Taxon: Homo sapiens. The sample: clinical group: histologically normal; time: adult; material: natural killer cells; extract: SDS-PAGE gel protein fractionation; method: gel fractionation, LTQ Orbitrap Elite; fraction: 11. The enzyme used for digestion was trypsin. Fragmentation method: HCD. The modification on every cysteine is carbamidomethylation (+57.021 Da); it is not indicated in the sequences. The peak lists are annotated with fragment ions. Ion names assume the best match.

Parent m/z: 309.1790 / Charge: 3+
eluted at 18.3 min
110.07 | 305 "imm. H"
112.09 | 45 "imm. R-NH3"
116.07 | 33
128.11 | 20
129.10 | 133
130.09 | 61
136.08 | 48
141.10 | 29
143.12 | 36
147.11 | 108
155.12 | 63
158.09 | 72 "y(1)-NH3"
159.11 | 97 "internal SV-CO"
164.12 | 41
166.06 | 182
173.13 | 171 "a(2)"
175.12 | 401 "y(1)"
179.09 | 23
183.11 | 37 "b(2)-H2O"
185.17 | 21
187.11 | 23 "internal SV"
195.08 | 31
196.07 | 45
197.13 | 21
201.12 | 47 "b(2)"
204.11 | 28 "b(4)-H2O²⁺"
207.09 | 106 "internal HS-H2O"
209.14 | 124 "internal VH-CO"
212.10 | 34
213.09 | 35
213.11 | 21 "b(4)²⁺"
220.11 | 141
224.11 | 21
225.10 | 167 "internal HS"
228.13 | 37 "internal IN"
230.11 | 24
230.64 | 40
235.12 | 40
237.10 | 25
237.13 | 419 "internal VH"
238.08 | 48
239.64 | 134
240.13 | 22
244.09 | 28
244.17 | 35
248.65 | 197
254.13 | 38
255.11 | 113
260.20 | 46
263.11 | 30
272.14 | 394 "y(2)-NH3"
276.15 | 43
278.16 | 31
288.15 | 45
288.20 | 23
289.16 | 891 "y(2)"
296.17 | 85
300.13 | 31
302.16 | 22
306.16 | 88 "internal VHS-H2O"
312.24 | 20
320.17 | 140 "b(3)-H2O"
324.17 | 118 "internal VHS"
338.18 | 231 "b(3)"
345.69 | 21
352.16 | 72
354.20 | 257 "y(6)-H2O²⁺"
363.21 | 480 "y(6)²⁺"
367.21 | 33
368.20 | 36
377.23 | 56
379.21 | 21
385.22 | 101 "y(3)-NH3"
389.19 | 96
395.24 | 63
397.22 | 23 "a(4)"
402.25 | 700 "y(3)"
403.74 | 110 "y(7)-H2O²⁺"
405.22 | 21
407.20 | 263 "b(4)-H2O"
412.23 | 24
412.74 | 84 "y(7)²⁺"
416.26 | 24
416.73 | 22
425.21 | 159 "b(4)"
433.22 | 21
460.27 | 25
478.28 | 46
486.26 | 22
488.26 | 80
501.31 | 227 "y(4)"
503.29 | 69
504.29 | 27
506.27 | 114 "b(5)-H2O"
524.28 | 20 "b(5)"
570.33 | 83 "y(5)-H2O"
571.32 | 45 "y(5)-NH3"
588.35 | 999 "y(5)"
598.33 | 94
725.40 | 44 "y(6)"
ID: TVHSVINR
Match confidence: 0.80
Other candidates: TVHSVLNR, probability 0.20